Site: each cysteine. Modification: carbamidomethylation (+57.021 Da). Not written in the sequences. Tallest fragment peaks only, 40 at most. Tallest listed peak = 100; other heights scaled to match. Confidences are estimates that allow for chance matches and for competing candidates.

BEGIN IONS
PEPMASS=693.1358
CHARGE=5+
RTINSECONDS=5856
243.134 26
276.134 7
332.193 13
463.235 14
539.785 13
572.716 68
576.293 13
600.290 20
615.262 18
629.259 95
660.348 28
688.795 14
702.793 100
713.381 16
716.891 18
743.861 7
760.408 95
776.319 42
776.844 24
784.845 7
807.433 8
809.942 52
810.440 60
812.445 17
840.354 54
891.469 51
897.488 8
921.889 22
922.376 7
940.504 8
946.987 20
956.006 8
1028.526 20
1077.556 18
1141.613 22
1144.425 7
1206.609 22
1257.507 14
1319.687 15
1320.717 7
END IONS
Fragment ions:
mz,ion
702.793,b11++
760.408,y13++
629.259,b10++
572.716,b9++
810.440,y14++ isotope
840.354,b13++
809.942,y14++
891.469,y15++
776.319,b12++
660.348,y11++
243.134,internal EI
1206.609,y10+
921.889,b14++
946.987,y16-NH3++
600.290,y5+
716.891,y12++
1077.556,y9+
812.445,y7+
713.381,y6+
1319.687,y11+
463.235,y4+
1257.507,b10+
332.193,y3+
940.504,y8+
276.134,internal FQ
1144.425,b9+
Putative peptide: SHQCRECGEIFFQYVSLIEHQVLHMGQK via the M+1 peak
Reliability: 90%
Intensity explained: 84%
Backbone bonds with an ion: 17 of 27
Protein match: Zinc finger protein with KRAB and SCAN domains 5 (ZKSCAN5, Q9Y2L8)
Position in protein: 660-687
Taxon: Homo sapiens
Order not fixed by the main ion series: S1-E9, G26-K28

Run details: Source organism: Homo sapiens. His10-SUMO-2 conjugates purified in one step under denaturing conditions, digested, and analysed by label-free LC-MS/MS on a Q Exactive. Sample conditions: strain: U2OS; treatment: untreated; time: 0 h; extract: His10-SUMO-2 conjugate purification (denaturing). Digestion was done with trypsin. Fragmentation was done with HCD.